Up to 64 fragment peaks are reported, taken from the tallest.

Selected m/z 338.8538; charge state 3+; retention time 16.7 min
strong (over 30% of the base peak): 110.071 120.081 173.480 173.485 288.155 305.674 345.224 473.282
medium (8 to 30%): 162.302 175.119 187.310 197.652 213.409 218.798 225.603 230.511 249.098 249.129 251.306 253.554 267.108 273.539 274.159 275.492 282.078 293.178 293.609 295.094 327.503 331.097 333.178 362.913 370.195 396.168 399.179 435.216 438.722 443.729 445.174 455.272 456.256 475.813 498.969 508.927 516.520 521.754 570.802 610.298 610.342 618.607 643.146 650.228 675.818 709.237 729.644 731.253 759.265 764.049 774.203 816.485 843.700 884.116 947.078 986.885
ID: KFEHQGIR
Confidence: 99%
PTMs: none
Elemental formula: C45H71N15O12
Calculated monoisotopic mass: 1013.5407 Da
Error: -1.1 ppm
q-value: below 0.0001
Organism: Chlamydomonas reinhardtii
Peaks accounted for:
y5++: 305.674
y3: 345.224
imm. H: 110.071
y4: 473.282
imm. F: 120.081
y1: 175.119
y4-NH3: 456.256
y5: 610.342
y7++: 443.729
precursor-NH3+++: 333.178
y6++: 370.195
y7-NH3++: 435.216
y4-H2O: 455.272

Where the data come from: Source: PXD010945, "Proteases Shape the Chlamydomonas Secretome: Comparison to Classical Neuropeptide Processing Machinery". The sample was sourced from Chlamydomonas reinhardtii. Experimental condition: material: soluble secretome of mating gametes; extract: SDS-PAGE gel slice, tryptic digest. Proteins were proteolysed with trypsin. Acquired on Orbitrap Fusion with HCD.